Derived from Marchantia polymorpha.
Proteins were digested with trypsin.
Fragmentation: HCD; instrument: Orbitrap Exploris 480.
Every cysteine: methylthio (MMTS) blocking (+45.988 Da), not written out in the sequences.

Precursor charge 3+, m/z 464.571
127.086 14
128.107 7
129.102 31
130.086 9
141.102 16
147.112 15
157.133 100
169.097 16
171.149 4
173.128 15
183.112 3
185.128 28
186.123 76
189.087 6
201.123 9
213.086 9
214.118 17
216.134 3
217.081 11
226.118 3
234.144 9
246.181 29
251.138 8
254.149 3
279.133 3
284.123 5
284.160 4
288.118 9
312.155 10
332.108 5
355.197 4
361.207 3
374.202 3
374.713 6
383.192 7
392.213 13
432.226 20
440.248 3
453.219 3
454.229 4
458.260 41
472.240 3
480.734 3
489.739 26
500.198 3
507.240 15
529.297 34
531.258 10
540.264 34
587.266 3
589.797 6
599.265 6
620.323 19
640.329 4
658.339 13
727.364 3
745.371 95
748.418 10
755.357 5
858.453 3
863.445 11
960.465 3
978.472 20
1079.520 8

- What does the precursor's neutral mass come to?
  The value is 1390.691 Da, the product of (m/z − 1.00728) and 3.

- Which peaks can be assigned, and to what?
  147.112 → y1
234.144 → y2
392.213 → y4
507.240 → y5
620.323 → y6
748.418 → y7
374.713 → y7 2+
863.445 → y8
432.226 → y8 2+
978.472 → y9
489.739 → y9 2+
1079.520 → y10
540.264 → y10 2+
589.797 → y11 2+
214.118 → b2
129.102 → y1-H2O
130.086 → y1-NH3
216.134 → y2-H2O
374.202 → y4-H2O
960.465 → y9-H2O
480.734 → y9-H2O 2+
531.258 → y10-H2O 2+
755.357 → b7-NH3
186.123 → a2
332.108 → internal TN(+0.98)D
472.240 → internal N(+0.98)DKL

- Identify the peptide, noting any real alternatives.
  NVVTN(+0.98)DKLDGTSK
Confidence: very strong
Not ruled out: -